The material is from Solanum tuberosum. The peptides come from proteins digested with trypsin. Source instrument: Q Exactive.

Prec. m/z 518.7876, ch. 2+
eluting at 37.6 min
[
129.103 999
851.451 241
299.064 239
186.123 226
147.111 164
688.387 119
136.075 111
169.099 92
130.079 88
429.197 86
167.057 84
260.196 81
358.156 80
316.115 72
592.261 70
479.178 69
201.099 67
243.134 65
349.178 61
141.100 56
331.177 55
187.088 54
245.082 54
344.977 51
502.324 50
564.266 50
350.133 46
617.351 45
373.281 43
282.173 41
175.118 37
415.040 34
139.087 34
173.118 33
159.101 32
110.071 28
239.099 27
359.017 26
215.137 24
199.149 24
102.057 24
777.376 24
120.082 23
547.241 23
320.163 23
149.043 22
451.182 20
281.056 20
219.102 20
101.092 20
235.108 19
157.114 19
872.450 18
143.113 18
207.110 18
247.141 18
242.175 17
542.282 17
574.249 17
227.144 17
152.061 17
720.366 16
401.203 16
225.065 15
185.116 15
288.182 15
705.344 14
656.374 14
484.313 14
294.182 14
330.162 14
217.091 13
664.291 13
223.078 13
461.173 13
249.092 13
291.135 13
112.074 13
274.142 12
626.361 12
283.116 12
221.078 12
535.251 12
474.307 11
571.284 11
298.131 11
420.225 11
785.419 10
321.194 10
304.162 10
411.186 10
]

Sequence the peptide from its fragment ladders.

For the precursor at m/z 518.7876 in charge state 2+, the neutral mass is 1035.561 Da.

y series, read from the C-terminus, beginning at water plus a proton (19.018):
y1 147.111: +128.093 = K
y2 260.196: +113.085 = L/I
y3 373.281: +113.085 = L/I
y4 502.324: +129.043 = E
y5 617.351: +115.027 = D
y6 688.387: +71.036 = A
y7 851.451: +163.064 = Y
What is left from the last y ion to MH+: 185.12 = possibly G + K (order not shown)

b ladder, starting at 1.007 for a proton, read from the N-terminus:
b2 186.123: +185.116 = possibly G + K (order not shown)
b4 420.225: +234.102 = possibly A + Y, or F + S, or H + P (order not shown)
b5 535.251: +115.026 = D
b6 664.291: +129.040 = E
b7 777.376: +113.085 = L/I
Between the last b ion and the whole peptide (MH+ - H2O): 241.18 = possibly K + L/I (order not shown)

Partial sequence: <185.116>YADELLK. L stands for leucine or isoleucine, which have the same mass.

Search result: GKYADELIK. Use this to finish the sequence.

185.116 = GK (calculated 185.116)
The peptide's calculated mass is 1035.560 Da.

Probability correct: 99%
Labelled peaks: 147.111 [y1], 260.196 [y2], 373.281 [y3], 502.324 [y4], 617.351 [y5], 688.387 [y6], 851.451 [y7], 186.123 [b2], 420.225 [b4], 535.251 [b5], 664.291 [b6], 777.376 [b7], 129.103 [y1-H2O], 484.313 [y4-H2O], 169.099 [b2-NH3], 331.177 [b3-H2O], 872.450 [b8-H2O], 321.194 [a3], 316.115 [internal ADE], 350.133 [internal YAD], 429.197 [internal ADEL], 479.178 [internal YADE], 136.075 [Y immonium]